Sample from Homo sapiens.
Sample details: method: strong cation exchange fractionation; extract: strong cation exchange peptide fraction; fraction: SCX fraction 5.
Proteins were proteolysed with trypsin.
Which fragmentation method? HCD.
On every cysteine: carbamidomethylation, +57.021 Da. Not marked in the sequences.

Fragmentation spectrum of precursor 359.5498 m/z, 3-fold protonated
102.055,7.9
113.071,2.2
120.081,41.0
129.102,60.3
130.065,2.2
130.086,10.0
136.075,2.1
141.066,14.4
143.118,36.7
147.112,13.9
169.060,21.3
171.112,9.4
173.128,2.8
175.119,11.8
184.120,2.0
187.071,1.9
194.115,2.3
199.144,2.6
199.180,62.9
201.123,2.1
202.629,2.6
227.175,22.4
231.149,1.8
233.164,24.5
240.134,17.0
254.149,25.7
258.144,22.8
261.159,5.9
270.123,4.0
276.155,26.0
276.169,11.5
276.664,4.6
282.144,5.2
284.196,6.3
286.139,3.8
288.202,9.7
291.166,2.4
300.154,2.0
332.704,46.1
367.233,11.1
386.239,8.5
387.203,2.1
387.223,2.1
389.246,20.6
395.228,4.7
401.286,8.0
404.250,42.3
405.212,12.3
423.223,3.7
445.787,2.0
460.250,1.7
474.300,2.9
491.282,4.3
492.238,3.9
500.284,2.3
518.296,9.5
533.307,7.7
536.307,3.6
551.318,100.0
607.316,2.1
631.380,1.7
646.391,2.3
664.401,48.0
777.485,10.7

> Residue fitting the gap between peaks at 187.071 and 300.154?
A gap of 113.083 fits leucine or isoleucine (L/I), residue mass 113.084.

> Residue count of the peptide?
Peptide length = 9 residues.

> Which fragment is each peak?
147.112 y1+ | 276.155 y2+ | 404.250 y3+ | 202.629 y3++ | 551.318 y4+ | 664.401 y5+ | 332.704 y5++ | 777.485 y6+ | 389.246 y6++ | 445.787 y7++ | 474.300 y8++ | 187.071 b2+ | 300.154 b3+ | 129.102 y1-H2O+ | 130.086 y1-NH3+ | 258.144 y2-H2O+ | 386.239 y3-H2O+ | 387.223 y3-NH3+ | 194.115 y3-NH3++ | 533.307 y4-H2O+ | 646.391 y5-H2O+ | 169.060 b2-H2O+ | 282.144 b3-H2O+ | 395.228 b4-H2O+ | 102.055 a1+ | 143.118 GI-CO internal | 171.112 GI internal | 199.180 II-CO internal | 227.175 II internal | 233.164 LF-CO internal | 261.159 LF internal | 276.169 FK internal | 284.196 GII internal | 387.203 FKE-H2O internal | 405.212 FKE internal | 518.296 LFKE internal | 120.081 immonium F

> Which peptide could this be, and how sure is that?
EGIILFKEK
Match confidence: 0.99

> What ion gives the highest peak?
The signal at m/z 551.318 corresponds to y4+, namely the last 4 residues (FKEK), charge 1+.

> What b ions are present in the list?
b2 and b3.

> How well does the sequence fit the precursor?
Theoretical m/z 359.5499; mass error -0.2 ppm.